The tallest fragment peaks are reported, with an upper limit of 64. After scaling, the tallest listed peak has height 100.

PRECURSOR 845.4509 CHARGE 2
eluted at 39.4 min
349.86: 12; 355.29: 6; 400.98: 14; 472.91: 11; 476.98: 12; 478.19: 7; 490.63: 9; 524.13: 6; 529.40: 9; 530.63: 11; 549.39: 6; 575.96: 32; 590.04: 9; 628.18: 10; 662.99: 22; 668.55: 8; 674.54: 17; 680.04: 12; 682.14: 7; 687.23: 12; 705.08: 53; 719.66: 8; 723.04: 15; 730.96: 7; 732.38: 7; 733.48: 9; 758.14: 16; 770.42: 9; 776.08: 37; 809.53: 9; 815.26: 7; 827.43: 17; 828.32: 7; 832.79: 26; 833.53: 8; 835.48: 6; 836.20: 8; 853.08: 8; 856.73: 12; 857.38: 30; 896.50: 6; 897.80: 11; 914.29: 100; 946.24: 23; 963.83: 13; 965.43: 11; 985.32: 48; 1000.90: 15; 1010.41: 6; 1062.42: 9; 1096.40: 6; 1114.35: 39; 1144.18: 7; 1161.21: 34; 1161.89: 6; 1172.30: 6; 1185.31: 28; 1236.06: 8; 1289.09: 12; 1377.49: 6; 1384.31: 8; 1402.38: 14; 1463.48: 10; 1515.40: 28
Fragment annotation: y3 at 400.98, a4 at 476.98, b5 at 575.96, y6 at 628.18, y13²⁺ at 674.54, b6 at 705.08, y14-H2O²⁺ at 723.04, y14²⁺ at 732.38, b7-H2O at 758.14, b7 at 776.08, b8-H2O at 815.26, prec-H2O²⁺ at 836.20, y8 at 857.38, y9 at 914.29, y10 at 985.32, y11-H2O at 1096.40, y11 at 1114.35, b11-NH3 at 1144.18, b11 at 1161.21, y12 at 1185.31, b14-H2O at 1384.31, b14 at 1402.38, y14 at 1463.48, b15 at 1515.40
Peptide call: LLDYAEAGDNVGALLR
Match confidence: secure, 99%
Modifications: none | Precursor error: +8.2 ppm | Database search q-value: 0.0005 | Protein match: Elongation factor Tu (tuf, A0A2T5IP87) | Measured neutral mass: 1688.887 Da | Residues the ladder does not order: D9-N10, G12-A13

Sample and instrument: The sample material stems from Trichococcus patagoniensis. Recorded for this sample: strain: DSM 18806T; material: cells; treatment: growth at 0 °C; extract: French press lysate, in-gel tryptic digest; fraction: gel slice c. Proteins were proteolysed with trypsin. Fragmentation by CID; spectra measured on LTQ Orbitrap. Fragment masses are of low resolution, good to about 0.5 m/z.